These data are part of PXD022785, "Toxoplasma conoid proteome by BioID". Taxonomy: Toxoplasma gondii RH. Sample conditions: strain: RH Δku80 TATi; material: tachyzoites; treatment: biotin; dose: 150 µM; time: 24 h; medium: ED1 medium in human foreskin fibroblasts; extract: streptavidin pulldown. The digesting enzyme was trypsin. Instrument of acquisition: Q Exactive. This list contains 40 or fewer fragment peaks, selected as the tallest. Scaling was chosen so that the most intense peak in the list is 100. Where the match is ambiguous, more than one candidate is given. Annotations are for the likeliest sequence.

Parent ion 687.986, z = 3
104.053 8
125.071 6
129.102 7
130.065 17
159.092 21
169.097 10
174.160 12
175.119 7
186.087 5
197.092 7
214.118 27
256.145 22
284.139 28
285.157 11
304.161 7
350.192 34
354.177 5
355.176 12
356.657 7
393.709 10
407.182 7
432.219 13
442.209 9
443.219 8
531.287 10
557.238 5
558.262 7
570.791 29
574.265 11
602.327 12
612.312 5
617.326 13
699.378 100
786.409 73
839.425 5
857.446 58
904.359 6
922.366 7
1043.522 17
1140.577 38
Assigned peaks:
175.119 → y1 +R
304.161 → y2 +E
432.219 → y3 +Q
531.287 → y4 +V
602.327 → y5 +A
699.378 → y6 +P
350.192 → y6 2+
786.409 → y7 +S
393.709 → y7 2+
857.446 → y8 +A
1043.522 → y9 +W
1140.577 → y10 +P
570.791 → y10 2+
214.118 → b2 +VN
285.157 → b3 +A
443.219 → b5 +SA
574.265 → b6 +M
922.366 → b9 +SC[Carbamidomethyl]T
612.312 → y11-H2O 2+
197.092 → b2-NH3
354.177 → b4-H2O
557.238 → b6-NH3
904.359 → b9-H2O
169.097 → internal PA
186.087 → internal NA
256.145 → internal PW-CO
284.139 → internal PW
355.176 → internal PWA
442.209 → internal PWAS
104.053 → Imm-M
159.092 → Imm-W
Candidate peptides:
* VNASAMSC[Carbamidomethyl]TPWASPAVQER 99%
Formula: C86H136N26O29S2
Monoisotopic mass: 2060.9408 Da
Explained intensity: 88%
Neutral mass: 2060.936 Da
Order not shown by the fragments: V1-N2, S4-A5, S7-T9